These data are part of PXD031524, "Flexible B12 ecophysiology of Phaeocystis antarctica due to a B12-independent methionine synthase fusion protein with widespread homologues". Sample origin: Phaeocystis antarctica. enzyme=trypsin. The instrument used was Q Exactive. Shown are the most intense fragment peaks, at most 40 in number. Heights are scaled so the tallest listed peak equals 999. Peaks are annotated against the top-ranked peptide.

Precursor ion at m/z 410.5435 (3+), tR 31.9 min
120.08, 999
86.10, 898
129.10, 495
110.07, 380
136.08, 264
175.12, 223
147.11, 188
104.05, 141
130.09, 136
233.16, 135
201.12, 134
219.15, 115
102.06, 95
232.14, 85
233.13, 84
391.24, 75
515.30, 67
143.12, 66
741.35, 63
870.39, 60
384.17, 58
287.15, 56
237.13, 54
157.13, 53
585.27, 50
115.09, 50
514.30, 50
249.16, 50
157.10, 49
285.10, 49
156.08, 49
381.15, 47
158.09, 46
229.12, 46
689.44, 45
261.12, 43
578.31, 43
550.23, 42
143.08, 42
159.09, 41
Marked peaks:
120.08,immonium F
86.10,immonium L/I
129.10,y1-18
110.07,immonium H
147.11,y1
130.09,y1-17
233.16,a2
201.12,internal VE-28
102.06,immonium E
741.35,y7
870.39,y8
237.13,internal HV
381.15,internal DGAH
229.12,internal VE
Suggested sequence: LFVEDGAHVDK (confidence 90%)
PTMs: none
Calculated mass: 1228.6088 Da
Mass error: -0.1 ppm
Cleavages seen: 3 of 10
Source protein: biotin carboxylase (PANT1444_LOCUS14223, A0A7S0HS30)
Residues whose order the peaks leave open: L1-V3, D5-D10